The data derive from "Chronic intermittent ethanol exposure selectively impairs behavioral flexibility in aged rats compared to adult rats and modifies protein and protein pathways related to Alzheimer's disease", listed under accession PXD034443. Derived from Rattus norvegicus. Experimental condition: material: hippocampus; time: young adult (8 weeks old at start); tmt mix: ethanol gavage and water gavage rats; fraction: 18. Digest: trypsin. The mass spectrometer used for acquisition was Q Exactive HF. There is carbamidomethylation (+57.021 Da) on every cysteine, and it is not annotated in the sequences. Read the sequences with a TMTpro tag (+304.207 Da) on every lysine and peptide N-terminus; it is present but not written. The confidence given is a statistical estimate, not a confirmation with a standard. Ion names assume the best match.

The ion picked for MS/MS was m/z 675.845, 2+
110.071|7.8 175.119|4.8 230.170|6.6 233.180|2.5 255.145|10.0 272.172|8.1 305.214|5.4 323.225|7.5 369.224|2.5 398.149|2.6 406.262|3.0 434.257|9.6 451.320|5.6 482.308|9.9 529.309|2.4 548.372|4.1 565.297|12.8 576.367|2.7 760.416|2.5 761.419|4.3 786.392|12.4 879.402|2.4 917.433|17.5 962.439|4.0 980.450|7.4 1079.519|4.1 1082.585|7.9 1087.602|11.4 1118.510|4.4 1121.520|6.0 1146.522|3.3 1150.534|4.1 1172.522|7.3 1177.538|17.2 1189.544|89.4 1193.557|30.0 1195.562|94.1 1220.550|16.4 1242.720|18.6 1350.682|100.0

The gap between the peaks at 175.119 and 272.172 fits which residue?
Gap 97.053: proline (P), residue mass 97.053.

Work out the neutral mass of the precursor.
M = (m/z − 1.00728) × 2 = 1349.675 Da.

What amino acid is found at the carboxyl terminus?
Arginine, i.e. R.

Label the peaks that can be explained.
175.119 = y1 +R, 272.172 = y2 +P, 529.309 = y5 +GTV, 786.392 = y7 +PC, 917.433 = y8 +M, 434.257 = b1 +E, 565.297 = b2 +M, 879.402 = b5 +PCG, 980.450 = b6 +T, 1079.519 = b7 +V, 255.145 = y2-NH3, 962.439 = b6-H2O, 406.262 = a1, 1350.682 = precursor, 305.214 = intact tag

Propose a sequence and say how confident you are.
EMPCGTVPR
Conf.: 0.99

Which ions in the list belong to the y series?
y1, y2, y5, y7 and y8.

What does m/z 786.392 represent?
m/z 786.392 is labelled y7, which refers to the last 7 residues (PCGTVPR), charge 1+.

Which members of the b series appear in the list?
b1, b2, b5, b6 and b7.